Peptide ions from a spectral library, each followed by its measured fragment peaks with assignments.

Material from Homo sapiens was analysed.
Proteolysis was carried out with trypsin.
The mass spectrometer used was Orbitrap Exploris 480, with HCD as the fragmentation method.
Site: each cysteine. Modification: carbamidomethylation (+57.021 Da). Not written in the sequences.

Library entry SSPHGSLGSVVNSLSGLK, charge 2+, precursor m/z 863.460
166.062   53
173.129   54
175.119   57
185.165   44
207.125   92 <internal PH-CO>
226.349   297
226.381   238
235.120   254 <internal PH>
242.152   73
254.115   68 <b3-H2O>
260.199   45 <y2>
282.146   60
292.138   53
317.219   96 <y3>
379.177   45 <internal SPHG>
381.186   115
404.251   178 <y4>
409.183   235 <b4>
466.204   117 <b5>
492.261   44 <internal PHGSL>
535.226   55 <b6-H2O>
553.237   110 <b6>
604.374   63 <y6>
638.329   56 <a7>
648.313   97 <b7-H2O>
666.323   134 <b7>
718.418   126 <y7>
723.356   51 <b8>
727.903   269 <y15²⁺>
732.894   337
733.406   198
762.815   64
767.423   300 <y16-H2O²⁺>
776.429   999 <y16²⁺>
805.433   45
810.389   60 <b9>
817.491   128 <y8>
819.955   48 <y17²⁺>
820.445   52
839.456   55
845.474   175
845.948   132
846.352   73
854.457   302 <p-H2O²⁺>
891.437   52 <b10-H2O>
909.456   68 <b10>
916.553   75 <y9>
938.465   81
949.474   46
1003.579   104 <y10>
1008.519   87 <b11>
1027.420   78
1028.435   195
1060.600   519 <y11>
1122.561   50 <b12>
1125.403   97
1126.404   179
1173.692   161 <y12>
1225.629   60
1260.716   230 <y13>
1317.738   742 <y14>
1322.687   55 <b14>
1409.719   44 <b15>
1454.795   184 <y15>
Certainty: confident, 99%

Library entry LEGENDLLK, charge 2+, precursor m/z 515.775
110.072   22
115.087   22
120.080   46
129.067   26
129.102   119 <y1-H2O>
130.086   63 <y1-NH3>
131.118   45
132.102   32
136.076   32
143.118   30
147.113   171 <y1>
155.118   64
159.077   23 <internal EG-CO>
175.119   70
183.113   33
187.071   40 <internal EG>
197.129   43
199.181   59
202.119   32
215.139   666 <a2>
218.150   22
225.124   22 <b2-H2O>
226.118   27
226.327   23
226.346   109
226.376   264
242.151   36
243.134   284 <b2>
244.133   54
255.145   27
260.197   84 <y2>
288.202   66
315.167   80
316.115   27 <internal EGE>
328.695   22
343.162   22 <internal NDL>
373.283   65 <y3>
416.140   57 <internal GEND>
426.197   26
484.206   28
487.253   37
488.308   29 <y4>
497.244   68
499.286   29
501.231   36
527.176   52
529.220   68
597.292   26
602.344   100 <y5>
610.851   22
630.288   28
642.314   49
658.271   32 <b6>
689.363   30
731.392   29 <y6>
757.378   22
770.411   27 <y7-H2O>
771.382   35 <y7-NH3>
788.417   999 <y7>
804.443   24
828.417   37
899.456   141 <y8-H2O>
917.458   442 <y8>
932.504   26
Certainty: confident, 99%